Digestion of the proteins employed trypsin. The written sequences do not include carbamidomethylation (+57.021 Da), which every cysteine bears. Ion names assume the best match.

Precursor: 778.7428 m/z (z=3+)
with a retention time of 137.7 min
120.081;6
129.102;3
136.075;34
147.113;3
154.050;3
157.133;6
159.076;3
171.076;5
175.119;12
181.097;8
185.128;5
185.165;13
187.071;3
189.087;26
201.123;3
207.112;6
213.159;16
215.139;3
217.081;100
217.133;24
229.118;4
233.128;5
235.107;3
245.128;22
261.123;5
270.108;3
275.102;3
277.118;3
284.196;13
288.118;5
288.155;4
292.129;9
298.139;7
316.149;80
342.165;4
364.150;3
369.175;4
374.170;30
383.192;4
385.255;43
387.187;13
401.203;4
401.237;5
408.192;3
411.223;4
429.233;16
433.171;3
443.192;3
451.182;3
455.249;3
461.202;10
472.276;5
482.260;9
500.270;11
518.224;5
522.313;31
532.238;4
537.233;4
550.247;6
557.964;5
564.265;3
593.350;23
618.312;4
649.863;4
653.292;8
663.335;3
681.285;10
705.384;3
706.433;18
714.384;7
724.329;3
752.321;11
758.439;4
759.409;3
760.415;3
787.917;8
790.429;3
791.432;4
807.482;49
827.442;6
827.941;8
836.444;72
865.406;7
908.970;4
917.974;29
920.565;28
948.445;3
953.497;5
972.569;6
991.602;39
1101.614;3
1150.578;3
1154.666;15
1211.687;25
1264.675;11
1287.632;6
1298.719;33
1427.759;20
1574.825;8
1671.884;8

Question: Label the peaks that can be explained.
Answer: 120.081 immonium F | 136.075 immonium Y | 157.133 internal IA-CO | 175.119 y1 | 185.128 internal IA | 185.165 internal VI-CO | 189.087 a2 | 201.123 internal EV-CO | 207.112 internal AY-CO | 213.159 internal VI | 215.139 internal IT | 217.081 b2 | 217.133 internal PF-CO | 229.118 internal EV | 233.128 internal YP-CO | 235.107 internal AY | 245.128 internal PF | 261.123 internal YP | 277.118 internal FE | 284.196 internal VIA | 288.155 a3 | 292.129 internal GYA | 298.139 b3-H2O | 316.149 b3 | 364.150 internal FES | 374.170 internal PFE | 385.255 y3 | 401.237 a4 | 408.192 internal YPF | 411.223 b4-H2O | 429.233 b4 | 461.202 internal PFES | 472.276 a5 | 482.260 b5-H2O | 500.270 b5 | 518.224 internal PFESG | 522.313 y4 | 537.233 internal YPFE | 593.350 y5 | 649.863 y12 2+ | 663.335 b6 | 681.285 internal PFESGY | 705.384 y13-H2O 2+ | 706.433 y6 | 714.384 y13 2+ | 787.917 y14 2+ | 807.482 y7 | 827.442 y15-H2O 2+ | 827.941 y15-H2O 2+ iso1 | 836.444 y15 2+ | 908.970 y16-H2O 2+ | 917.974 y16 2+ | 920.565 y8 | 953.497 y17 2+ | 991.602 y9 | 1154.666 y10 | 1211.687 y11 | 1298.719 y12 | 1427.759 y13 | 1574.825 y14 | 1671.884 y15

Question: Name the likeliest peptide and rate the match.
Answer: SEVIAYPFESGYAITLAHPLR (99%)

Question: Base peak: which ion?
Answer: For m/z 217.081, the assignment is b2: the first 2 residues (SE), charge 1+.

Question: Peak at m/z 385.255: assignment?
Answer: At m/z 385.255: y3, corresponding to the last 3 residues (PLR), charge 1+.

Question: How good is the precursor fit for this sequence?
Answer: Calculated m/z: 778.7425; error: +0.4 ppm.

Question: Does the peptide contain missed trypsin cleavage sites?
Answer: Missed cleavages: none.